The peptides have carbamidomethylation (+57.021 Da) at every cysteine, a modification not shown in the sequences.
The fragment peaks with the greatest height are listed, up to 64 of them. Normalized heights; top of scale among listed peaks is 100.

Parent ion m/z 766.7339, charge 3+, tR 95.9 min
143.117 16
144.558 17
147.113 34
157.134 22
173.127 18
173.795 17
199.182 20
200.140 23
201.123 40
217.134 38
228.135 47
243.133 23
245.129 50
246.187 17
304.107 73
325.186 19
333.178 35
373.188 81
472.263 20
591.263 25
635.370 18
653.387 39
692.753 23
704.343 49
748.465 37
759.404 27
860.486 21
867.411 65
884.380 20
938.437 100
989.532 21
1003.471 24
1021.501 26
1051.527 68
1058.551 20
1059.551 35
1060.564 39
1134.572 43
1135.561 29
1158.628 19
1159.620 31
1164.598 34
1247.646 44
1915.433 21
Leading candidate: KFGISANDTSILIAYIEEGEK
How sure: very likely
Molecular formula: C103H164N24O35; Error: +0.3 ppm; Bond coverage: 9 of 20; Protein: EKC/KEOPS complex subunit TPRKB (TPRKB, E1BN75); Location: 216-236; Protein's organism: Bos taurus; Observed mass: 2297.180 Da
What each peak is:
143.117 16 none
144.558 17 none
147.113 34 y1
157.134 22 none
173.127 18 none
173.795 17 none
199.182 20 none
200.140 23 none
201.123 40 none
217.134 38 none
228.135 47 none
243.133 23 none
245.129 50 none
246.187 17 none
304.107 73 none
325.186 19 none
333.178 35 y3
373.188 81 none
472.263 20 none
591.263 25 y5
635.370 18 none
653.387 39 none
692.753 23 none
704.343 49 y6
748.465 37 none
759.404 27 none
860.486 21 none
867.411 65 y7
884.380 20 none
938.437 100 y8
989.532 21 none
1003.471 24 b10-18
1021.501 26 b10
1051.527 68 y9
1058.551 20 none
1059.551 35 none
1060.564 39 none
1134.572 43 b11
1135.561 29 none
1158.628 19 none
1159.620 31 none
1164.598 34 y10
1247.646 44 b12
1915.433 21 none

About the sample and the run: Derived from Bos taurus. Conditions of this sample: material: anterior pituitary; time: 21 weeks of age. The digestion used trypsin. Spectra were recorded on Q Exactive HF using HCD fragmentation.